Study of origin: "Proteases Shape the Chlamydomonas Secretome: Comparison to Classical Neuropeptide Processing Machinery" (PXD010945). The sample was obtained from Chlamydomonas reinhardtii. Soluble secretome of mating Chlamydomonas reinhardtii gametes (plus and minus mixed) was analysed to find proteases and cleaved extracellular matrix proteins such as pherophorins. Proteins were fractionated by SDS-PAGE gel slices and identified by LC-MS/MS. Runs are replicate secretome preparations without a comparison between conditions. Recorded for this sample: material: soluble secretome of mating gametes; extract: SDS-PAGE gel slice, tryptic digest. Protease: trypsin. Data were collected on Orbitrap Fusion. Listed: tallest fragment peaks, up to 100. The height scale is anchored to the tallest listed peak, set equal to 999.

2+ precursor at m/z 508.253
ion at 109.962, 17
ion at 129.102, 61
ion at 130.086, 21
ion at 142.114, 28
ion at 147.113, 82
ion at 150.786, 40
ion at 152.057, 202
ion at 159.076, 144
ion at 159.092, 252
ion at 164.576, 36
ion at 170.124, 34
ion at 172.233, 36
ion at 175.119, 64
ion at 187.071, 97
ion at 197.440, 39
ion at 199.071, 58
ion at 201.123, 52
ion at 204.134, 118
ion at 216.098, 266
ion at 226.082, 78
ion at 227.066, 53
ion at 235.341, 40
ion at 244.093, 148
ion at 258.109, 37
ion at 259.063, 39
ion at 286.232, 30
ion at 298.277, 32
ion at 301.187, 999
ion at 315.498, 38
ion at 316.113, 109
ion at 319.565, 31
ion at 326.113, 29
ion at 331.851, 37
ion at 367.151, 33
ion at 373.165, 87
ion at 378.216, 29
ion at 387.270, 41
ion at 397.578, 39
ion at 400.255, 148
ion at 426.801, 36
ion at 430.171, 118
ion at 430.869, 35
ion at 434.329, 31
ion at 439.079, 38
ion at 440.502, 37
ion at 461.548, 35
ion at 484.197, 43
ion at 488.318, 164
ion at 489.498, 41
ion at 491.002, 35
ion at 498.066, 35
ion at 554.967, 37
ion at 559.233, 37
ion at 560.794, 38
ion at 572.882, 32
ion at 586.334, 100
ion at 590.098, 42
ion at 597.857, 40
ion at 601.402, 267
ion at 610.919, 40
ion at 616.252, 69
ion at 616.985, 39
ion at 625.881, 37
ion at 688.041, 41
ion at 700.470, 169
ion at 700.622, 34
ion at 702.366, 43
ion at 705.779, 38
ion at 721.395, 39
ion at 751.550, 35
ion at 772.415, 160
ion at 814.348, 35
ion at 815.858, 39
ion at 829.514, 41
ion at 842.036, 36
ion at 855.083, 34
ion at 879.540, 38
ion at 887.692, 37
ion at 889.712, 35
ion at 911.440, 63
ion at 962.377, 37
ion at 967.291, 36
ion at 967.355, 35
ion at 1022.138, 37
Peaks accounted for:
129.102  y1-H2O
130.086  y1-NH3
147.113  y1
159.092  imm. W
204.134  y2
216.098  a2
226.082  b2-H2O
227.066  b2-NH3
244.093  b2
301.187  y3
373.165  int. WW
400.255  y4
430.171  b3
586.334  y5
616.252  b4
772.415  y6
Matches:
1) NEWWVPGK - very strong
Explained intensity: 44%
Bond coverage: 6 of 7
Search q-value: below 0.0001
Residues the ladder does not order: N1-E2